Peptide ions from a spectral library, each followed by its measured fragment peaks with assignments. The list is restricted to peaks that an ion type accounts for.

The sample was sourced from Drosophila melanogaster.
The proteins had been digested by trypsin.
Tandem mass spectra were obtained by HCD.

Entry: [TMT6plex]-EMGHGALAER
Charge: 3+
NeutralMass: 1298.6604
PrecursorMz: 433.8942
MZ	Abundance	assignment
110.072	1.000	imm(H)
112.087	0.026	imm(R-NH3)
157.134	0.020	int AL-CO
158.093	0.053	y1-NH3
167.093	0.051	int GH-CO
173.092	0.020	int AE-CO
175.119	0.192	y1
185.129	0.031	int AL
195.088	0.025	int GH
201.087	0.047	int AE
230.170	0.058	cleaved tag
242.150	0.056	int GAL
287.135	0.035	y2-NH3
304.162	0.019	y2
313.188	0.016	int GALA
331.218	0.046	a1
342.671	0.136	b4^2
357.185	0.028	y3-H2O
358.173	0.042	y3-NH3
359.213	0.166	b1
362.180	0.020	b5-H2O^2
371.182	0.133	b5^2
375.199	0.066	y3
377.204	0.021	y7^2
406.701	0.043	b6^2
462.260	0.043	a2
471.259	0.013	y4-NH3
488.284	0.078	y4
490.255	0.181	b2
519.281	0.054	a3
547.277	0.428	b3
559.321	0.075	y5
599.315	0.011	y6-NH3
616.343	0.277	y6
810.422	0.014	y8
$$$$
Confidence: 0.99

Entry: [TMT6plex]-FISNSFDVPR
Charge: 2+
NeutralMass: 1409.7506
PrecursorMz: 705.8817
MZ	Abundance	assignment
112.087	0.101	imm(R-NH3)
120.081	0.307	imm(F)
158.093	0.171	y1-NH3
175.119	0.662	y1
202.083	0.048	int SN
230.170	0.938	cleaved tag
255.145	0.539	y2-NH3
263.102	0.044	int FD
272.172	0.504	y2
349.244	0.236	a1
350.135	0.072	int SFD
354.214	0.080	y3-NH3
371.241	1.000	y3
377.239	0.509	b1
462.328	0.093	a2
490.324	0.267	b2
559.344	0.052	b3-H2O
577.356	0.139	b3
674.367	0.064	b4-NH3
691.400	0.212	b4
720.368	0.061	y6
750.435	0.070	a5
760.421	0.068	b5-H2O
778.431	0.240	b5
834.413	0.063	y7
897.503	0.053	a6
921.444	0.175	y8
925.496	0.054	b6
1023.501	0.058	b7-NH3
1034.529	0.199	y9
1040.527	0.836	b7
1139.595	0.051	b8
$$$$
Confidence: 0.99

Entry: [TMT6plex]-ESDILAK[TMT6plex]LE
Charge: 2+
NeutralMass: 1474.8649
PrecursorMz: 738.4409
MZ	Abundance	assignment
230.170	0.744	cleaved tag
316.151	0.039	int SDI
331.219	0.155	a1
359.214	0.219	b1
418.251	0.041	a2
429.304	0.029	int AK[TMT6plex]
446.246	0.070	b2
471.350	0.028	int K[TMT6plex]L
542.389	0.039	int LAK[TMT6plex]
561.274	1.000	b3
608.374	0.353	b7^2
618.405	0.201	y3
646.361	0.047	a4
655.470	0.071	int ILAK[TMT6plex]
664.915	0.056	b8^2
674.358	0.439	b4
689.442	0.250	y4
729.436	0.046	p-H2O^2
759.452	0.057	a5
787.443	0.463	b5
802.526	0.177	y5
858.481	0.328	b6
915.611	0.218	y6
1030.638	0.064	y7
1117.671	0.140	y8
$$$$
Confidence: 0.99